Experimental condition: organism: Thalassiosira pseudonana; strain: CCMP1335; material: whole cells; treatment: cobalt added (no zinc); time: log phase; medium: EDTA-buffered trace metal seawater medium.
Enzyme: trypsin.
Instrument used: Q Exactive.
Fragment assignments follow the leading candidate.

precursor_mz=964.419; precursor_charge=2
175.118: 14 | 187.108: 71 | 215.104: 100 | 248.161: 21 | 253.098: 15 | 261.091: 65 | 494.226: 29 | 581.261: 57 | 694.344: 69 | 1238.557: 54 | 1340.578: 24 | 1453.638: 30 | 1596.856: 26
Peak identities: 248.161 [y2 +TK], 494.226 [y4 +DM], 581.261 [y5 +S], 694.344 [y6 +L], 1238.557 [y11], 1453.638 [y13 +NT], 215.104 [b2 +DV], 187.108 [a2], 261.091 [ME internal]
Sequence: DVMENTDDNSILSDMTK (probable, 90%)
Modified residues: none
Calculated monoisotopic mass: 1926.8187 Da
Intensity explained: 86%
Cleavages seen: 7 of 16
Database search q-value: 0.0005
From protein: PDZ domain-containing protein (THAPSDRAFT_21595, B8BWS4)
Residues: 250-266
Precursor neutral mass: 1926.823 Da